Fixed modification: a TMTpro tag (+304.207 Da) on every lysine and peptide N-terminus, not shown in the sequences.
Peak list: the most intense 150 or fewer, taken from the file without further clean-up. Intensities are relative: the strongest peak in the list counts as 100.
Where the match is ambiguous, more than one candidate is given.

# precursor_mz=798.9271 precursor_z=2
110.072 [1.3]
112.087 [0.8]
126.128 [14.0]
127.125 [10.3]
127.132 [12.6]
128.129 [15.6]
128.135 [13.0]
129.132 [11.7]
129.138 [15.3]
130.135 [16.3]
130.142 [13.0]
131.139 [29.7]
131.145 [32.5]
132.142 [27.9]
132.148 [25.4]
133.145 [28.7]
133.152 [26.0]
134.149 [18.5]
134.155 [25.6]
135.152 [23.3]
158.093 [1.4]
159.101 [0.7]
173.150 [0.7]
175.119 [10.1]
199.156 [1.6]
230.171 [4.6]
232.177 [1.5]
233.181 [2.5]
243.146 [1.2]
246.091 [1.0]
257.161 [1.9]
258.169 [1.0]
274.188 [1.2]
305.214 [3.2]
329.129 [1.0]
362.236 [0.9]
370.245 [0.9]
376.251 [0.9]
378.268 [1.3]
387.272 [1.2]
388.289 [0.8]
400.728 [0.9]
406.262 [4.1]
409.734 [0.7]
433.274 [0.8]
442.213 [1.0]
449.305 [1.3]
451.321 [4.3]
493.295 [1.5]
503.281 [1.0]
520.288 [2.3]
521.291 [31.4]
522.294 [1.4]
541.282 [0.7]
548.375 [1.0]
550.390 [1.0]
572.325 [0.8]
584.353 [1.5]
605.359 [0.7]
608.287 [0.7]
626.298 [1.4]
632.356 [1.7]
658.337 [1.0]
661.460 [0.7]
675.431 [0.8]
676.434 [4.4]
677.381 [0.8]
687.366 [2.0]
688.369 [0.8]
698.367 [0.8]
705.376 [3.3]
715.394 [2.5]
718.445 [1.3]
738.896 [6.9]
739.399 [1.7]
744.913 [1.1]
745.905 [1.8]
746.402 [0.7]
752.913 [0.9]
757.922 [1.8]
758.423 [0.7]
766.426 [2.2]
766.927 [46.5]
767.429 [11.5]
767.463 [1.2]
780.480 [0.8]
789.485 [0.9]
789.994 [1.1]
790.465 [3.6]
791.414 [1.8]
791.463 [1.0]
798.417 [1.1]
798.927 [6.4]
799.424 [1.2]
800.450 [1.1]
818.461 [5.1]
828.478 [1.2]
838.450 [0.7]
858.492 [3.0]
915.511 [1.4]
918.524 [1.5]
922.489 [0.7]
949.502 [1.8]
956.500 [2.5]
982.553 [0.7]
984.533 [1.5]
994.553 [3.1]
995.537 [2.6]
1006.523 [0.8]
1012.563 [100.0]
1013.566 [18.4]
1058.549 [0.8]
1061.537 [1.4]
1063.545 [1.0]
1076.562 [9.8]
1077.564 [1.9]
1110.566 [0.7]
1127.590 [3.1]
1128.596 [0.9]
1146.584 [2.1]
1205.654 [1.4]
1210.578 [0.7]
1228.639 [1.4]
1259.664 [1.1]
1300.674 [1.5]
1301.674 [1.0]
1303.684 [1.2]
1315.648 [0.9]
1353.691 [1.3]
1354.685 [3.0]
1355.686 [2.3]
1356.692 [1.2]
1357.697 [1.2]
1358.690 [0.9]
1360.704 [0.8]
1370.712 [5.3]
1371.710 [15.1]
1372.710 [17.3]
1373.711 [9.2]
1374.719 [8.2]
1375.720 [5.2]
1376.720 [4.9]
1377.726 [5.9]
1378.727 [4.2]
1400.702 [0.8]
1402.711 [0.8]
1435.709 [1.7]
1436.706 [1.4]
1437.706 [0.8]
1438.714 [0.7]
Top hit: TDPSIM(ox)GGMIVR (leaning, 75%); alternatively TDPSIMGGM(ox)IVR (doubtful, 20%)
Localization is not certain.
Protein's organism: Mus musculus
Annotated peaks for the first candidate: 1012.563 y10-64, 766.927 prec-64^2, 131.145 reporter ion, 521.291 b2, 131.139 reporter ion, 133.145 reporter ion, 132.142 reporter ion, 133.152 reporter ion, 134.155 reporter ion, 132.148 reporter ion, 135.152 reporter ion, 134.149 reporter ion, 1013.566 y10-64 iso1, 130.135 reporter ion, 128.129 reporter ion, 129.138 reporter ion, 126.128 reporter ion, 130.142 reporter ion, 128.135 reporter ion, 127.132 reporter ion, 129.132 reporter ion, 767.429 prec-64^2 iso1, 127.125 reporter ion, 175.119 y1, 1076.562 y10, 798.927 prec^2, 818.461 b5, 406.262 b1, 790.465 a5, 705.376 b4, 305.214 tag ion, 1127.590 y11-64, 715.394 y7-64, 1146.584 b9-64, 687.366 b4-18, 257.161 y2-17, 1077.564 y10 iso1, 632.356 y6, 493.295 a2, 522.294 b2 iso1, 1061.537 b8-18, 915.511 y9-64, 158.093 y1-17, 378.268 a1, 828.478 y8-64, 799.424 prec^2 iso1, 387.272 y3, 274.188 y2, 1259.664 b10-64, 246.091 int. GGM, 791.463 a5 iso1, 503.281 b2-18, 1128.596 y11-64 iso1, 370.245 y3-17, 112.087 immonium R-17, 1058.549 y10-18, 677.381 a4, 688.369 b4-18 iso1, 1210.578 b9

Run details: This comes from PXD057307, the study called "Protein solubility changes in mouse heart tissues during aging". Sample source (organism): Mus musculus. Conditions of this sample: material: heart tissue; fraction: 40. Protein digestion was performed with trypsin. Fragmentation by HCD; spectra measured on Q Exactive HF.